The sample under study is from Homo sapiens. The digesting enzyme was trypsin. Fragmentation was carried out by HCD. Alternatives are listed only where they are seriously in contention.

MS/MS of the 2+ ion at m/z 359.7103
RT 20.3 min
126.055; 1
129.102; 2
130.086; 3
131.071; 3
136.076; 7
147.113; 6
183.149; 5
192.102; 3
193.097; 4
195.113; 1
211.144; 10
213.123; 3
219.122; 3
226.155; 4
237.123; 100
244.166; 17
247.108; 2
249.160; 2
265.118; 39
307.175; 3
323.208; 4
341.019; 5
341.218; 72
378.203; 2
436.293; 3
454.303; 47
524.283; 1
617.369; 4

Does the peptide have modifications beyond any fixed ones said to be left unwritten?
The answer is no.

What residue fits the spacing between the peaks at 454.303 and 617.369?
With a residue mass of 163.063, tyrosine (Y) matches the gap of 163.066.

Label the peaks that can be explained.
ion	m/z
y1 +K	147.11
y2 +P	244.17
y3 +P	341.22
y4 +I	454.30
y5 +Y	617.37
b2 +TY	265.12
b3 +I	378.20
y1-H2O	129.10
y1-NH3	130.09
y2-H2O	226.16
y3-H2O	323.21
y4-H2O	436.29
b2-H2O	247.11
a2	237.12
internal-IP-CO	183.15
internal-PP	195.11
internal-IP	211.14
Y immonium	136.08

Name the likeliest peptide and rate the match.
TYIPPK (99%)

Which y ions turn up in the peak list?
y1, y2, y3, y4 and y5.

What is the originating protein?
High mobility group protein B1 (HMGB1, P09429), residues 77 to 82; number of other genes with the same peptide: 2.

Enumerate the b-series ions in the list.
b2 and b3.

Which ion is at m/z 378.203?
Ion b3 is the peak at m/z 378.203: the first 3 residues (TYI), charge 1+.